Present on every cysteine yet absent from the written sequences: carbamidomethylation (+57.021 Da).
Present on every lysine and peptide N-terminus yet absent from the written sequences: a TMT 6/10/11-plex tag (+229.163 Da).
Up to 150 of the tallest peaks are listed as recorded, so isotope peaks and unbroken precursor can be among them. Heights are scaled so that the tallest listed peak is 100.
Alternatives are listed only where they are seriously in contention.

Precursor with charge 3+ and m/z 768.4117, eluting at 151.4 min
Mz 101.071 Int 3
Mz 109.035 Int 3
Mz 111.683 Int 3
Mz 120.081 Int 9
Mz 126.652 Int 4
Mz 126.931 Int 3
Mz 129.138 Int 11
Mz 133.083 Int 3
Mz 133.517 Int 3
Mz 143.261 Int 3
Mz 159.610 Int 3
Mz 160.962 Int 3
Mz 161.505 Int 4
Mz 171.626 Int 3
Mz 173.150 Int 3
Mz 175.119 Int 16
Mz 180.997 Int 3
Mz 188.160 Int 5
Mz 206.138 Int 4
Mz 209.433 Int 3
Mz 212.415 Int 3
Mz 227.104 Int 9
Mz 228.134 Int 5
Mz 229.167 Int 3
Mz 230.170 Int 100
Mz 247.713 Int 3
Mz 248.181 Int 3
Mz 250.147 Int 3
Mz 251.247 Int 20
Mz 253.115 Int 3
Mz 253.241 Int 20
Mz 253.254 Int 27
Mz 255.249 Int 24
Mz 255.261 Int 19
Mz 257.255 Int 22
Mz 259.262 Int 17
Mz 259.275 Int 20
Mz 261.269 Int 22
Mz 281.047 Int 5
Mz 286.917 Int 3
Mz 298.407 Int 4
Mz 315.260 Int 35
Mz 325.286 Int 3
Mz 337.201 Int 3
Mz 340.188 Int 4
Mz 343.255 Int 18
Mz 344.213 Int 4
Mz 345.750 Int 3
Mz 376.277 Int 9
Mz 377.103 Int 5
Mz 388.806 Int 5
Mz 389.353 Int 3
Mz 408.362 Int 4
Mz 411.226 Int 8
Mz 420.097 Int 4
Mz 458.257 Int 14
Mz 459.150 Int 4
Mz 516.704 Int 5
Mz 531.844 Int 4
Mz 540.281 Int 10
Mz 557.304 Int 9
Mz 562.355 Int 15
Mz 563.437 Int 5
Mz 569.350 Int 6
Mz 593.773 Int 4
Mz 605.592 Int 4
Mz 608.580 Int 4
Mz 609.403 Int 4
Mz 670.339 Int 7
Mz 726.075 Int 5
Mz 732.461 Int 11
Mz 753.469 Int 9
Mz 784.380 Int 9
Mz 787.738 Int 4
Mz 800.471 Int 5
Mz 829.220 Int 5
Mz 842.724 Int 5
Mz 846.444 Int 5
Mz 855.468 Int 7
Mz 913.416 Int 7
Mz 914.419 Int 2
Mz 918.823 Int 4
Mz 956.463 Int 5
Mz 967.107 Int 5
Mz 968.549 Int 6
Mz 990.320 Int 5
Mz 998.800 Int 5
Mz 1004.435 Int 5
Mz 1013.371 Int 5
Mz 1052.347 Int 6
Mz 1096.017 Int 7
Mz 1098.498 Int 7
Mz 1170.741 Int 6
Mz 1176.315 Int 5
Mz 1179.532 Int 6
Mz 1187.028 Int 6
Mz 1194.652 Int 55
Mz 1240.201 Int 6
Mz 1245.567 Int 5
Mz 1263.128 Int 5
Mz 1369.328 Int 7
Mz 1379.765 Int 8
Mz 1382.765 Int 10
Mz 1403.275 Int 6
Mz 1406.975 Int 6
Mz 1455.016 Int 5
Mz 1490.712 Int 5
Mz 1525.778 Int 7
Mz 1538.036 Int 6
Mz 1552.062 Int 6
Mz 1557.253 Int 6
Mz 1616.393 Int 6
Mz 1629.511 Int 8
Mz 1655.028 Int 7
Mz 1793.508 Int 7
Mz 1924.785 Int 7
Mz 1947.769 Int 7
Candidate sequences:
1. NNPDNEGQFINVGLWK: 0.90
Modifications: only the fixed ones; Calculated monoisotopic mass: 2302.2112 Da; Mass error: +0.9 ppm; Intensity explained: 22%; Neutral mass: 2302.213 Da; Order not shown by the fragments: P3-D4, G7-Q8, I10-V12, G13-L14
Fragment annotation: 376.277 [y1], 562.355 [y2], 732.461 [y4], 344.213 [b1], 458.257 [b2], 670.339 [b4], 784.380 [b5], 913.416 [b6], 1098.498 [b8], 1245.567 [b9], 101.071 [immonium Q], 120.081 [immonium F], 230.170 [cleaved tag], 129.138 [reporter ion], 914.419 [b6 13C]

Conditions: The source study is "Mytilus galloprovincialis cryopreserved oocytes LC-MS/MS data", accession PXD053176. Material from Mytilus galloprovincialis was analysed. The study tests how two cryoprotectants, dimethyl sulfoxide and ethylene glycol, affect Mediterranean mussel oocytes, either alone with flash freezing or followed by monitored slow freezing, against seawater controls. Oocytes from four females were split into five treatments. The 20 samples were TMT-labelled and pooled, so each run holds a mix of conditions. The sample: material: oocytes; multiplexed conditions: seawater control, DMSO 1.5 M, ethylene glycol 1.5 M, each cryoprotectant with flash freezing or monitored slow freezing; fraction: 6. Proteins were subjected to digestion with trypsin. Run on LTQ Orbitrap Elite.